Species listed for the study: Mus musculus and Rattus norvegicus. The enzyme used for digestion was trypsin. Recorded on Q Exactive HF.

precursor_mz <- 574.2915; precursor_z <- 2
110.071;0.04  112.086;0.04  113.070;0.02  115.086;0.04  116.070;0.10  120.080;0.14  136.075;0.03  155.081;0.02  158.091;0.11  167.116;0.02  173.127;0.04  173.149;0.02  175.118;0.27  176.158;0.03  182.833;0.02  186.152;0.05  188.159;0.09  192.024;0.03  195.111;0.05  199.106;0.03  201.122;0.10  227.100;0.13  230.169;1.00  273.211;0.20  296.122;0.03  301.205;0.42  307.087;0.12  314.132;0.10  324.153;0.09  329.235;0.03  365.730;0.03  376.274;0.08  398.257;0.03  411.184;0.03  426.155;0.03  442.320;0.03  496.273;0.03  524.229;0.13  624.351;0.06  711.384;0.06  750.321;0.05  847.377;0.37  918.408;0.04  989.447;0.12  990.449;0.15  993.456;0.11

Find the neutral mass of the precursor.
By the relation M = (m/z − 1.00728) × 2, M is 1146.568 Da.

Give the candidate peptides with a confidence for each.
(tmt)-APPESLC(mmts)R (0.98)

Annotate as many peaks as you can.
immonium R-NH3 at 112.09, y1-NH3 at 158.09, y1 at 175.12, intact tag at 230.17, a1 at 273.21, int PES-H2O at 296.12, b1 at 301.21, y2-NH3 at 307.09, int PES at 314.13, int PPE at 324.15, b2 at 398.26, int PPES at 411.18, y4 at 524.23, b4 at 624.35, b5 at 711.38, y6 at 750.32, y7 at 847.38

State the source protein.
N(G),N(G)-dimethylarginine dimethylaminohydrolase 1 (Ddah1, Q9CWS0, Mus musculus), residues 20 to 27; the same sequence is also encoded elsewhere (other genes: 1).

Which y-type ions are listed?
y1, y4, y6 and y7.